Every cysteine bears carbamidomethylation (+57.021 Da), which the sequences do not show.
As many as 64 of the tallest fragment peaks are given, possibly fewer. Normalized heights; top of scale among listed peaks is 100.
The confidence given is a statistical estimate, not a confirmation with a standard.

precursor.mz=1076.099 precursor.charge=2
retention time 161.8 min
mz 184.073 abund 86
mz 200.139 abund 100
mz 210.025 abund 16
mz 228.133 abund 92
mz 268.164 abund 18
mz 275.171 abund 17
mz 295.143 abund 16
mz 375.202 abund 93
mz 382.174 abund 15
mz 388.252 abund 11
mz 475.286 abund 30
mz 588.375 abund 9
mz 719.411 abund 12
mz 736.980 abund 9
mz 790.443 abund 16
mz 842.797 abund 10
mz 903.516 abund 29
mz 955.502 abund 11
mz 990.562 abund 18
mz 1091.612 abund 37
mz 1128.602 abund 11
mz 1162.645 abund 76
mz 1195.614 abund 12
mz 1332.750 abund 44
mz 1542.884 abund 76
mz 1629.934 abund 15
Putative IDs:
1. NIFFSPLGIATSLAMLSLGAK 99%
Monoisotopic mass: 2150.1809 Da
Share of listed intensity explained: 79%
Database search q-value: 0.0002
Organism: Salmo salar
Specificity: one end was not made by the enzyme
Residues the ladder does not order: N1-I2, P6-L7, G8-I9, S12-L13, G19-K21
Annotated peaks:
200.139	a2
228.133	b2
268.164	int. PLG
275.171	y3
295.143	int. FF
375.202	b3
382.174	int. FFS
388.252	y4
475.286	y5
588.375	y6
719.411	y7
790.443	y8
990.562	y10
1091.612	y11
1162.645	y12
1332.750	y14
1542.884	y16
1629.934	y17

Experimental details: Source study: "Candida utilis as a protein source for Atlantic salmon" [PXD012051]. Source species: Salmo salar. Atlantic salmon were fed a fishmeal control diet or diets with soybean meal and/or Candida utilis yeast to study distal intestine responses and plasma proteome changes. Plasma from four fish per diet (fishmeal, soybean meal, soybean meal plus 200 g/kg C. utilis, fishmeal plus 200 g/kg C. utilis) was sampled after 30 days of feeding and analysed by label-free proteomics. The sample: material: blood plasma. Protease: trypsin. MS used: Q Exactive.